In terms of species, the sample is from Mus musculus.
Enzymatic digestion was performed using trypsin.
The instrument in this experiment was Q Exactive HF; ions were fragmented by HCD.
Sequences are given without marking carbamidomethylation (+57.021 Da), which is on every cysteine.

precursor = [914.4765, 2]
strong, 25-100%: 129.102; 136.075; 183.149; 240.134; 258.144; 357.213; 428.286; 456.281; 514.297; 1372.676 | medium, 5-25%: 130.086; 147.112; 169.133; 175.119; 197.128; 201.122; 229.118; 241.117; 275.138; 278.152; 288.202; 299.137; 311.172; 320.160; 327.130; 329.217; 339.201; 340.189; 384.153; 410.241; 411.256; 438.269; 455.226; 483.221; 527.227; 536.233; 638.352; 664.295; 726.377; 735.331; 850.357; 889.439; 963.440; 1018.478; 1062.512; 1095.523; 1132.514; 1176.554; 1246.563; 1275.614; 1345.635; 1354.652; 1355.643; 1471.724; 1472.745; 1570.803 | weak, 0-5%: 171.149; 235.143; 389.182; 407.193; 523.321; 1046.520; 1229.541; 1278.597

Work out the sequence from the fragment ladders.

The precursor appears at m/z 914.4765 with charge 2+; its neutral mass is 1826.938 Da.

The y series is read from the C-terminus and starts from water plus a proton (19.018):
y1 147.112: +128.094 = K
y2 278.152: +131.040 = M
y3 407.193: +129.041 = E
y4 536.233: +129.040 = E
y5 664.295: +128.062 = Q
y6 735.331: +71.036 = A
y7 850.357: +115.026 = D
y8 963.440: +113.083 = L/I
y9 1062.512: +99.072 = V
y10 1176.554: +114.042 = N
y11 1275.614: +99.060 = V
y12 1372.676: +97.062 = P
y14 1570.803: +198.127 = possibly V + V
How far from the last y ion to MH+? 257.14 = a gap that fits E + K, or R + T (order open)

b-ion ladder, read starting at the N-terminus, from a single proton (1.007):
b2 258.144: +257.137 = a gap that fits E + K, or R + T (order open)
b3 357.213: +99.069 = V
b4 456.281: +99.068 = V

What the steps support is <257.137>VVPVNVLDAQEEMK; they leave the rest open. I and L are not distinguished.

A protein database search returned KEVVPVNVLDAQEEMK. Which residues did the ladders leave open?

257.137: KE, 257.138 by calculation
The peptide's calculated mass is 1826.945 Da.

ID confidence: almost certain, 99%
Annotated peaks: y12 at 1372.676, b4 at 456.281, y1-H2O at 129.102, b3 at 357.213, b2 at 258.144, a4 at 428.286, b2-H2O at 240.134, y6 at 735.331, b3-H2O at 339.201, y7 at 850.357, y1 at 147.112, y8 at 963.440, int. VPVN at 410.241, b4-H2O at 438.269, y10 at 1176.554, y2 at 278.152, int. PVN at 311.172, b12-NH3(2+) at 638.352, int. EV at 229.118, int. VP at 197.128, y13 at 1471.724, y9 at 1062.512, int. EV-CO at 201.122, y1-NH3 at 130.086, a3 at 329.217, y5 at 664.295, y12-NH3 at 1355.643, b3-NH3 at 340.189, y11 at 1275.614, int. VP-CO at 169.133, y4 at 536.233, y12-H2O at 1354.652, b2-NH3 at 241.117, y14 at 1570.803, int. PVNVL at 523.321, y3 at 407.193, y3-H2O at 389.182
Likely co-fragmented peptide: VGYYVNNEYPDPELR (2+, m/z 914.43): y1 at 175.119, y2 at 288.202, b3 at 320.160, b4 at 483.221, y4 at 514.297, y6 at 726.377, y7 at 889.439, y8 at 1018.478, y10 at 1246.563, y11 at 1345.635